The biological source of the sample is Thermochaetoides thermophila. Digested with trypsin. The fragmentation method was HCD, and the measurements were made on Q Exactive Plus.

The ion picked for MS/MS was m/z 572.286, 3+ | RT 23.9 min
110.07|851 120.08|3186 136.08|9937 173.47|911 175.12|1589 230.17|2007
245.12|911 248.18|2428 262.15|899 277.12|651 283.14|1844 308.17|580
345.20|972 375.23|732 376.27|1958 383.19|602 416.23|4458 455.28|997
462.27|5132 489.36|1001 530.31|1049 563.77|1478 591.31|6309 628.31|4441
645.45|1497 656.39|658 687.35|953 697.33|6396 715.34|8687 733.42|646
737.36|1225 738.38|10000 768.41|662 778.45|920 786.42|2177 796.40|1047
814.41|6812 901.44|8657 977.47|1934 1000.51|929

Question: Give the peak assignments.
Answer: y1 (175.12), y2 (262.15), y3 (375.23), y4 (462.27), y5 (591.31), y6 (738.38), y7 (901.44), y8 (1000.51), b1 (345.20), b2 (416.23), b4 (628.31), b5 (715.34), b6 (814.41), b7 (977.47), y2-NH3 (245.12), b5-H2O (697.33), b6-H2O (796.40), a5 (687.35), a6 (786.42), internal-FE (277.12), Imm-F (120.08), Imm-Y (136.08), intact tag (230.17)

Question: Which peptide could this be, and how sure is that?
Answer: [TMT6plex]-DAPN[Deamidated]SVYFESLSR, probability 98%

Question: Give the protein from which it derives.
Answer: Band 7 domain-containing protein (CTHT_0019930, G0S372, Chaetomium thermophilum), residues 197 to 209.

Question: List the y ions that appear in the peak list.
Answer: y1, y2, y3, y4, y5, y6, y7 and y8.